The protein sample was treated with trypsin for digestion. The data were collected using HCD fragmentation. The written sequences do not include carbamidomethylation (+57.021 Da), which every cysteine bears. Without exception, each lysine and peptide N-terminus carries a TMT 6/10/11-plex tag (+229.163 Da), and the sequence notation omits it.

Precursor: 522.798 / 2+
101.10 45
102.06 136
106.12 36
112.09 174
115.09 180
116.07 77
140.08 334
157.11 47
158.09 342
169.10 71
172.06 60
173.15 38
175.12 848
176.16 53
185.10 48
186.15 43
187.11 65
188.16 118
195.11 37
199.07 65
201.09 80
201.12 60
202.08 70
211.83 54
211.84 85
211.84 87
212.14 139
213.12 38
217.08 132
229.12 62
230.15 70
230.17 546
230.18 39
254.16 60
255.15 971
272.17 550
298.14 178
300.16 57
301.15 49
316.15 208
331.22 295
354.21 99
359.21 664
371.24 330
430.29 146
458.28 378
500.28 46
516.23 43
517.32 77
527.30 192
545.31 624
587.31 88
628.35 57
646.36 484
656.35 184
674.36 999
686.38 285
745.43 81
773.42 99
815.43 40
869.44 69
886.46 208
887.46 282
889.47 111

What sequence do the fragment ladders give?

In neutral form, the 2+ precursor at m/z 522.798 has a mass of 1043.581 Da.

y ions in order from the C-terminus, measured from water plus a proton (19.018):
y1 175.12: +156.10 = R
y2 272.17: +97.05 = P
y3 371.24: +99.07 = V
y4 500.28: +129.04 = E
y5 587.31: +87.03 = S
y6 686.38: +99.07 = V
Gap from the last y ion to MH+: 358.21 = E with the terminal +229.16

b-ion ladder, read starting at the N-terminus, from a single proton (1.007):
b1 359.21: +358.20 = E with the terminal +229.16
b2 458.28: +99.07 = V
b3 545.31: +87.03 = S
b4 674.36: +129.05 = E
b5 773.42: +99.06 = V
(MH+ - H2O) less the final b ion: 253.16 = possibly P + R

Assigned peptide EVSEVPR, theoretical mass 1043.581 Da.

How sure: very strong
Explained peaks: E immonium = 102.06 | R-NH3 immonium = 112.09 | y1-H2O = 157.11 | y1-NH3 = 158.09 | int. VS-H2O = 169.10 | y1 = 175.12 | int. VS = 187.11 | int. SE-H2O = 199.07 | int. EV-CO = 201.12 | int. SE = 217.08 | int. EV = 229.12 | whole tag = 230.17 | y2-H2O = 254.16 | y2-NH3 = 255.15 | y2 = 272.17 | int. VSE-H2O = 298.14 | int. VSE = 316.15 | a1 = 331.22 | y3-NH3 = 354.21 | b1 = 359.21 | y3 = 371.24 | a2 = 430.29 | b2 = 458.28 | y4 = 500.28 | a3 = 517.32 | b3-H2O = 527.30 | b3 = 545.31 | y5 = 587.31 | a4 = 646.36 | b4-H2O = 656.35 | b4 = 674.36 | y6 = 686.38 | a5 = 745.43 | b5 = 773.42